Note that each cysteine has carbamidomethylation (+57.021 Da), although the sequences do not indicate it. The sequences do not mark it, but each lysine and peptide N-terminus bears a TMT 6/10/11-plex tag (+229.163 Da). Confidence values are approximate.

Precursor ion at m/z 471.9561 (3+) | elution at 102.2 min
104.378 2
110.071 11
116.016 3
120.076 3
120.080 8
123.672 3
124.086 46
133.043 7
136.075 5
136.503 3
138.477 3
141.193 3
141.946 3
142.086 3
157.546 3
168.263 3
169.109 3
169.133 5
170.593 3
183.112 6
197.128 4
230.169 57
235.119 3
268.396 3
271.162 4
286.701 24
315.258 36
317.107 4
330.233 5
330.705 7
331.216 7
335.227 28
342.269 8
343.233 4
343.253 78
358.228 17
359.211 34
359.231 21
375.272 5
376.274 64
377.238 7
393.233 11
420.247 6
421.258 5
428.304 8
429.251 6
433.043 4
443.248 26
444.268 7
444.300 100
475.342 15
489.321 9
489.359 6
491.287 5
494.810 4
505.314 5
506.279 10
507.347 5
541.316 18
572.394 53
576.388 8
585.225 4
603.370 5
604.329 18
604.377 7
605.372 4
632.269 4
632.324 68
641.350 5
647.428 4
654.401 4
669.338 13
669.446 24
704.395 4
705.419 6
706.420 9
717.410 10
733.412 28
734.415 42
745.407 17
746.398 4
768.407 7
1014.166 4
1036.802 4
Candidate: ELCLPPVK, 0.99
Mods: only the fixed ones; Chemical formula: C59[13C]8H114N12[15N]2O16S; Calculated monoisotopic mass: 1412.8467 Da; Mass error: -0.2 ppm; Bond coverage: 6 of 7; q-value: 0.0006; Source protein: NIF system FeS cluster assembly NifU N-terminal domain-containing protein (ISCU, A0ABI8A817); Position in protein: 128-135; Observed mass: 1412.846 Da
Fragment assignments: 376.274 -> y(1), 475.342 -> y(2), 572.394 -> y(3), 286.701 -> y(3)^2, 669.446 -> y(4), 335.227 -> y(4)^2, 359.211 -> b(1), 632.324 -> b(3), 745.407 -> b(4), 331.216 -> a(1), 444.300 -> a(2), 604.329 -> a(3), 717.410 -> a(4), 133.043 -> imm(C(cam)), 230.169 -> cleaved tag

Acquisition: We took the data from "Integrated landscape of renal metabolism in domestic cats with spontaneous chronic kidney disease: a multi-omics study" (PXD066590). The origin of the sample is Felis catus. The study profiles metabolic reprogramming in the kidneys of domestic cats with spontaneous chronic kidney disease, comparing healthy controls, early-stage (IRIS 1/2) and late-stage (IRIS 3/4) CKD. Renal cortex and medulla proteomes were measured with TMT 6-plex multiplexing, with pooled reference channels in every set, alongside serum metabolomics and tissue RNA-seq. Digestion: trypsin. For these measurements the instrument was Orbitrap Fusion Lumos.